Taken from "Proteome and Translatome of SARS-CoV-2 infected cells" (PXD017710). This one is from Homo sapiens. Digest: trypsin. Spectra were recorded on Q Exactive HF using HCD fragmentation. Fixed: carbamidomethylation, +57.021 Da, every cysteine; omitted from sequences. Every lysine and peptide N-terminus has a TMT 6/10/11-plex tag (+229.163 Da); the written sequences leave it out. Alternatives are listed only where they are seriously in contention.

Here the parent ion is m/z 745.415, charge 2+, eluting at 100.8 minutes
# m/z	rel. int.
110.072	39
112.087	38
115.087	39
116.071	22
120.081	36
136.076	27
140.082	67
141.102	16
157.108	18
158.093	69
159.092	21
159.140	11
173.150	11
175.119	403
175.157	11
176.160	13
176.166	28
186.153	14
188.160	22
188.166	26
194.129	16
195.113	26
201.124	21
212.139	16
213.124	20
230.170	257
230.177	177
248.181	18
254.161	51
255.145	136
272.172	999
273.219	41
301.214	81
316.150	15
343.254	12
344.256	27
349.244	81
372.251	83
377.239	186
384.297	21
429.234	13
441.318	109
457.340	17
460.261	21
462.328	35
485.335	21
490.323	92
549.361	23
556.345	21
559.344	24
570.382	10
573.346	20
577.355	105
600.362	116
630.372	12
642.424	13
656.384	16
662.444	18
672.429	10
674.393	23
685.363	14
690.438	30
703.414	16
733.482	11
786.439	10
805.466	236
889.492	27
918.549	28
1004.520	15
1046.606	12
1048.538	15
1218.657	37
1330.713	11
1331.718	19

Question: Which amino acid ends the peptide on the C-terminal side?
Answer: Arginine, R.

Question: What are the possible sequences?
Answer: {"FLSLDLQGDPR": "99%"}

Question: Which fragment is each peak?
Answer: 112.087 immonium R-NH3, 120.081 immonium F, 157.108 y1-H2O, 158.093 y1-NH3, 175.119 y1, 201.124 int LS, 230.170 whole tag, 254.161 y2-H2O, 255.145 y2-NH3, 272.172 y2, 316.150 int SLD, 349.244 a1, 377.239 b1, 429.234 int LSLD, 462.328 a2, 490.323 b2, 549.361 a3, 559.344 b3-H2O, 577.355 b3, 662.444 a4, 672.429 b4-H2O, 685.363 y6, 690.438 b4, 805.466 b5, 918.549 b6, 1046.606 b7, 1218.657 b9

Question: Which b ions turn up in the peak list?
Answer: b1, b2, b3, b4, b5, b6, b7 and b9.

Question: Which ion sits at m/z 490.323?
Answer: Identity of m/z 490.323: b2 - the first 2 residues (FL), charge 1+.